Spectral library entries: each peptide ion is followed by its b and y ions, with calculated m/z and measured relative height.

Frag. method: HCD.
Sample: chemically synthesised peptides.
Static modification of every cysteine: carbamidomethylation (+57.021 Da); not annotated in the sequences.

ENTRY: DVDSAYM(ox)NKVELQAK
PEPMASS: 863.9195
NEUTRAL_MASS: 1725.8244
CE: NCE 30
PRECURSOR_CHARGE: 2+
#mass/charge, RA, assignment
147.113, 51, y1+
215.103, 78, b2+
218.150, 100, y2+
330.130, 59, b3+
346.208, 52, y3+
417.162, 40, b4+
459.293, 65, y4+
465.274, 2, y8++
488.199, 40, b5+
520.721, 2, b9++
538.792, 13, y9++
588.335, 99, y5+
620.324, 42, y10++
634.777, 9, b11++
651.262, 28, b6+
655.842, 30, y11++
687.404, 53, y6+
691.319, 8, b12++
699.358, 93, y12++
756.872, 68, y13++
790.867, 2, b14++
798.297, 11, b7+
806.406, 27, y14++
815.499, 30, y7+
912.340, 7, b8+
929.541, 60, y8+
1040.435, 9, b9+
1076.577, 44, y9+
1139.504, 28, b10+
1239.640, 49, y10+
1268.546, 39, b11+
1310.677, 18, y11+
1381.630, 23, b12+
1397.709, 13, y12+
1509.689, 6, b13+
1512.736, 13, y13+
1580.726, 4, b14+
END

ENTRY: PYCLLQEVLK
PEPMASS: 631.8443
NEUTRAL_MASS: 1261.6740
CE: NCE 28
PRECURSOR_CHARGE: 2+
#mass/charge, RA, assignment
147.113, 48, y1+
260.197, 24, y2+
261.123, 62, b2+
359.265, 5, y3+
421.154, 51, b3+
488.308, 14, y4+
534.238, 20, b4+
583.318, 21, y9++
616.366, 25, y5+
647.322, 17, b5+
729.451, 42, y6+
842.535, 38, y7+
904.423, 13, b7+
1002.565, 100, y8+
1165.629, 38, y9+
END

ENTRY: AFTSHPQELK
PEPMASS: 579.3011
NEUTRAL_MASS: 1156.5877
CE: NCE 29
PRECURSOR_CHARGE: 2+
#mass/charge, RA, assignment
147.113, 24, y1+
219.113, 34, b2+
260.197, 34, y2+
320.160, 9, b3+
376.208, 11, y6++
389.239, 5, y3+
419.725, 11, y7++
449.706, 1, b8++
470.248, 43, y8++
517.298, 4, y4+
543.783, 26, y9++
544.251, 20, b5+
614.351, 100, y5+
641.304, 1, b6+
751.410, 20, y6+
769.363, 5, b7+
838.442, 31, y7+
898.405, 32, b8+
939.489, 57, y8+
1011.489, 14, b9+
END

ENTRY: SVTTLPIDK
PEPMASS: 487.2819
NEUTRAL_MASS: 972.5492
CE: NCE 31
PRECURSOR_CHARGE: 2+
#mass/charge, RA, assignment
147.113, 7, y1+
187.108, 39, b2+
236.642, 1, y4++
262.140, 16, y2+
288.155, 5, b3+
375.224, 3, y3+
389.203, 1, b4+
394.232, 2, y7++
472.277, 82, y4+
585.361, 25, y5+
686.408, 22, y6+
787.456, 100, y7+
886.524, 1, y8+
END

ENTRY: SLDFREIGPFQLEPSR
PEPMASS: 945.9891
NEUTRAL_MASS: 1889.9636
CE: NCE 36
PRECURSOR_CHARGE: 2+
#mass/charge, RA, assignment
175.119, 16, y1+
201.123, 5, b2+
262.151, 3, y2+
316.150, 9, b3+
359.204, 39, y3+
463.219, 1, b4+
487.259, 1, y8++
488.246, 4, y4+
601.330, 3, y5+
619.320, 5, b5+
645.828, 1, b11++
714.883, 3, y12++
729.389, 3, y6+
748.362, 4, b6+
788.418, 100, y13++
845.931, 4, y14++
861.446, 5, b7+
876.457, 1, y7+
918.468, 5, b8+
973.510, 10, y8+
1030.532, 27, y9+
1143.616, 12, y10+
1162.589, 4, b10+
1272.658, 10, y11+
1290.648, 3, b11+
1403.732, 1, b12+
1532.774, 8, b13+
END

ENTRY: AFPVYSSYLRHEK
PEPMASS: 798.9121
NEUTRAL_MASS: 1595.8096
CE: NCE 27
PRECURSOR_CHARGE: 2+
#mass/charge, RA, assignment
147.113, 5, y1+
219.113, 4, b2+
316.166, 6, b3+
682.399, 5, y5+
689.859, 100, y11++
763.394, 5, y12++
845.463, 6, y6+
932.495, 6, y7+
1019.527, 13, y8+
1182.590, 16, y9+
1184.610, 8, b10+
1378.711, 11, y11+
END

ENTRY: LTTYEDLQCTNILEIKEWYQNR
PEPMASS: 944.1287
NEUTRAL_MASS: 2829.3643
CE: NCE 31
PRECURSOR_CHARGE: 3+
#mass/charge, RA, assignment
175.119, 49, y1+
215.139, 36, b2+
417.220, 18, y3+
512.254, 20, y7++
580.284, 55, y4+
766.363, 99, y5+
803.423, 20, y12++
853.947, 19, y13++
895.406, 100, y6+
933.962, 79, y14++
997.991, 65, y15++
1023.501, 84, y7+
1054.533, 74, y16++
1112.047, 89, y17++
1136.585, 51, y8+
1176.568, 85, y18++
1258.100, 52, y19++
1265.627, 65, y9+
1308.624, 41, y20++
1378.711, 69, y10+
1491.795, 20, y11+
1866.917, 17, y14+
END

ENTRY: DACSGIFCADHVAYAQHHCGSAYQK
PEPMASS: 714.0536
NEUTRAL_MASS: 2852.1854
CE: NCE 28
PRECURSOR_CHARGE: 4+
#mass/charge, RA, assignment
147.113, 10, y1+
187.071, 27, b2+
275.171, 3, y2+
347.102, 32, b3+
434.134, 3, b4+
438.235, 3, y3+
475.711, 9, y8++
491.155, 5, b5+
544.241, 7, y9++
604.240, 3, b6+
643.788, 4, y11++
648.292, 4, y17+++
653.325, 4, y6+
701.635, 11, y18+++
725.320, 6, y12++
750.658, 74, y19+++
760.839, 11, y13++
788.353, 21, y20+++
807.360, 78, y21+++
810.373, 8, y14++
813.356, 8, y7+
836.371, 100, y22+++
878.902, 7, y15++
889.714, 37, y23+++
936.416, 8, y16++
950.415, 8, y8+
971.934, 9, y17++
1051.950, 10, y18++
1125.484, 15, y19++
END

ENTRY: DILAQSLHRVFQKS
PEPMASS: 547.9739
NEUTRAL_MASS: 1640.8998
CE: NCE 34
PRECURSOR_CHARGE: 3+
#mass/charge, RA, assignment
106.050, 15, y1+
229.118, 71, b2+
234.145, 22, y2+
342.202, 13, b3+
362.203, 7, y3+
382.724, 2, y6++
413.239, 4, b4+
451.254, 6, y7++
507.796, 6, y8++
509.272, 6, y4+
517.791, 1, b9++
551.312, 17, y9++
567.325, 1, b10++
608.340, 3, y5+
615.341, 26, y10++
650.860, 83, y11++
707.402, 100, y12++
764.441, 10, y6+
768.936, 3, b13++
901.500, 15, y7+
1014.584, 4, y8+
1101.616, 9, y9+
END

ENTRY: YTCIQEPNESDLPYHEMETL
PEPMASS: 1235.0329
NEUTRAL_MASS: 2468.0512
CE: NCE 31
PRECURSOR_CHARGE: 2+
#mass/charge, RA, assignment
132.102, 1, y1+
233.150, 4, y2+
265.118, 16, b2+
425.149, 71, b3+
538.233, 23, b4+
622.275, 2, y5+
666.292, 14, b5+
759.334, 30, y6+
795.334, 23, b6+
837.869, 4, y14++
922.398, 4, y7+
1019.450, 76, y8+
1132.534, 27, y9+
1247.561, 5, y10+
1334.593, 15, y11+
1463.636, 5, y12+
1577.679, 4, y13+
1674.732, 100, y14+
1803.774, 15, y15+
1931.833, 4, y16+
END

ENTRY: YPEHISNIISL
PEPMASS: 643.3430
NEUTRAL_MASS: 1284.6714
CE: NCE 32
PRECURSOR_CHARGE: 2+
#mass/charge, RA, assignment
110.071, 1, immonium H
132.102, 18, y1+
219.134, 61, y2+
261.123, 1, b2+
332.218, 3, y3+
390.166, 1, b3+
421.196, 12, b7++
477.738, 6, b8++
527.225, 6, b4+
577.796, 3, b10++
640.309, 13, b5+
727.341, 4, b6+
841.384, 56, b7+
954.468, 100, b8+
1067.552, 22, b9+
1154.584, 2, b10+
END

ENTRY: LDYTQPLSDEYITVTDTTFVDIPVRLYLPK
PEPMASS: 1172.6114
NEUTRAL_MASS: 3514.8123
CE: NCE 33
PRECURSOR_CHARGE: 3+
#mass/charge, RA, assignment
147.113, 12, y1+
229.118, 25, b2+
244.166, 100, y2+
357.250, 20, y3+
392.182, 28, b3+
493.229, 26, b4+
493.313, 2, y8++
520.313, 3, y4+
549.855, 7, y9++
621.288, 17, b5+
718.341, 4, b6+
789.498, 4, y6+
939.522, 9, y16++
985.619, 45, y8+
1039.580, 10, y18++
1096.122, 5, y19++
1098.703, 33, y9+
1177.654, 5, y20++
1213.730, 14, y10+
1242.175, 5, y21++
1312.799, 10, y11+
1343.205, 9, y23++
1399.747, 4, y24++
1448.273, 38, y25++
1459.867, 6, y12+
1560.915, 8, y13+
1661.963, 7, y14+
1776.990, 6, y15+
1878.037, 12, y16+
1977.106, 4, y17+
END

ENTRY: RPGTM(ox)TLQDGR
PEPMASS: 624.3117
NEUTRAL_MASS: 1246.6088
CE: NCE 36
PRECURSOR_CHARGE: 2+
#mass/charge, RA, assignment
175.119, 8, y1+
232.140, 100, y2+
559.266, 4, b5+
588.310, 7, y5+
1016.483, 8, b9+
END

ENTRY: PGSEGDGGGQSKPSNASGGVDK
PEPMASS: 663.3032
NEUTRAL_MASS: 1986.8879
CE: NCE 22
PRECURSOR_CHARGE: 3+
#mass/charge, RA, assignment
147.113, 18, y1+
155.081, 21, b2+
242.114, 14, b3+
262.140, 12, y2+
371.156, 49, b4+
466.228, 36, y10++
529.231, 12, b12++
543.205, 50, b6+
573.791, 14, y12++
633.320, 11, y7+
694.842, 13, y15++
723.353, 97, y16++
780.866, 27, y17++
809.377, 62, y18++
842.328, 21, b10+
873.898, 21, y19++
917.414, 45, y20++
921.398, 29, b21++
929.360, 22, b11+
931.448, 100, y10+
945.925, 61, y21++
END